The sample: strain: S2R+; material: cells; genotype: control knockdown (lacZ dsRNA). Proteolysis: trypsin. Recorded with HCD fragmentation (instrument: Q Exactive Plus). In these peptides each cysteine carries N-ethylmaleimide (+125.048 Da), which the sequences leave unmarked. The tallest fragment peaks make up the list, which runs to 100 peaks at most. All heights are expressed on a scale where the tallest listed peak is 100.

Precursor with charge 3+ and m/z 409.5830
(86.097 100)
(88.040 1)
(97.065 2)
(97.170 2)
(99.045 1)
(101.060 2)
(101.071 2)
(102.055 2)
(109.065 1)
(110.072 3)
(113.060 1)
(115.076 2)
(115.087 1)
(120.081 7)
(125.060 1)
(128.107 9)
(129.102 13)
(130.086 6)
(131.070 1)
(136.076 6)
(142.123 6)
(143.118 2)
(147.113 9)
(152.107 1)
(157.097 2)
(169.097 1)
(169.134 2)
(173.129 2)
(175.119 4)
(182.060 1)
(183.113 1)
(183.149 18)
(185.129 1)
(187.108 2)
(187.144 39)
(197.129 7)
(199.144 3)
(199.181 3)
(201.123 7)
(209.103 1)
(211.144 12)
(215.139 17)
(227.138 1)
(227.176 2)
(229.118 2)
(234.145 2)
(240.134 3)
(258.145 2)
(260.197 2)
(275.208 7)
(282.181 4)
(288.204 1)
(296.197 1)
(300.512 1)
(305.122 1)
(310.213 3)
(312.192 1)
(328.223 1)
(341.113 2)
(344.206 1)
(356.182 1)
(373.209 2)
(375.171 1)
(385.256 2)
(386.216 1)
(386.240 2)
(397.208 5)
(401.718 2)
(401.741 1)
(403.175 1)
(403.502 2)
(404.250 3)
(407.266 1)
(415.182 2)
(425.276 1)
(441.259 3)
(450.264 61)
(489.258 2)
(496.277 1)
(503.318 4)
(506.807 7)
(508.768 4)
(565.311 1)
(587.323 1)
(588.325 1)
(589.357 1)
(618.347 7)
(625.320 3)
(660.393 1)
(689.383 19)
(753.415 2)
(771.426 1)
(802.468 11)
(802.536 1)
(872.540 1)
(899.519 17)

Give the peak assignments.
147.11: y1 +K, 275.21: y2 +K, 404.25: y3 +E, 503.32: y4 +V, 618.35: y5 +D, 689.38: y6 +A, 802.47: y7 +L, 401.74: y7^2, 899.52: y8 +P, 450.26: y8^2, 300.51: y8^3, 506.81: y9^2 +I, 215.14: b2 +IT, 328.22: b3 +I, 425.28: b4 +P, 129.10: y1-18, 130.09: y1-17, 386.24: y3-18, 441.26: y8-18^2, 197.13: b2-18, 310.21: b3-18, 407.27: b4-18, 187.14: a2, 183.15: int. IP-28, 185.13: int. LA, 201.12: int. VE-28, 211.14: int. IP, 229.12: int. VE, 240.13: int. EK-18, 258.15: int. EK, 282.18: int. PLA, 312.19: int. TIP, 397.21: int. PLAD, 415.18: int. ADVE, 496.28: int. PLADV, 625.32: int. PLADVE, 86.10: immonium L/I, 88.04: immonium D, 102.06: immonium E

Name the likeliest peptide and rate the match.
ITIPLADVEKK
Est. probability: 0.99
Not ruled out: none found